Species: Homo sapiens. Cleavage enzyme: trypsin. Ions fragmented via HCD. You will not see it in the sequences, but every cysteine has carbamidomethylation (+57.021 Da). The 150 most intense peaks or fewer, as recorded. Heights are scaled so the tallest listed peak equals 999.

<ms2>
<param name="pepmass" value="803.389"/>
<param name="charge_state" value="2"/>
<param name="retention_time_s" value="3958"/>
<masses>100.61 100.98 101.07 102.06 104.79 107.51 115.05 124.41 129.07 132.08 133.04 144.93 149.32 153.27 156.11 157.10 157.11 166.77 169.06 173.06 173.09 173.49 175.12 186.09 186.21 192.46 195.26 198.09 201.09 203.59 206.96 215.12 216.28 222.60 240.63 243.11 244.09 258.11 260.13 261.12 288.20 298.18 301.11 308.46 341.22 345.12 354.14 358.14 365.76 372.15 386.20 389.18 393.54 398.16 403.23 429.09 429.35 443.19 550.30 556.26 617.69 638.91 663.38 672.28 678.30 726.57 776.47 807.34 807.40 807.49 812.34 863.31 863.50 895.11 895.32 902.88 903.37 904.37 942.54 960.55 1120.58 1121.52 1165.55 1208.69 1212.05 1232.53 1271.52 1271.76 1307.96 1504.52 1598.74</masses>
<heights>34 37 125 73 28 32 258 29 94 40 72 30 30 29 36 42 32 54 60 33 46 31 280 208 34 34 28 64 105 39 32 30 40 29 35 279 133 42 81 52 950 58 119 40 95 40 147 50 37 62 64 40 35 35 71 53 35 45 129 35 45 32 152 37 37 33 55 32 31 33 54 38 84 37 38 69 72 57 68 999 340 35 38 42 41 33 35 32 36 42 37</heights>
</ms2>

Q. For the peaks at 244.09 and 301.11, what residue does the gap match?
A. The gap equals 57.02 and corresponds to glycine (G), which has a residue mass of 57.02.

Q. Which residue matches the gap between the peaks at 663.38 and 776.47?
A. For a gap of 113.09, the match is leucine or isoleucine (L/I), with residue mass 113.08.

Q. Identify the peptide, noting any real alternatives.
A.
- (+43.01)-AEGGQCPSLLFDLR 0.99

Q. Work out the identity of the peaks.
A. 101.07 Imm-Q; 102.06 Imm-E; 115.05 b1; 133.04 Imm-C(cam); 157.11 y1-H2O; 175.12 y1; 186.09 int. GQ; 243.11 int. GGQ; 244.09 b2; 288.20 y2; 298.18 int. PSL; 301.11 b3; 345.12 int. CPS; 358.14 b4; 372.15 int. EGGQ; 386.20 y3-NH3; 403.23 y3; 550.30 y4; 663.38 y5; 776.47 y6; 863.50 y7; 942.54 y8-H2O; 960.55 y8; 1120.58 y9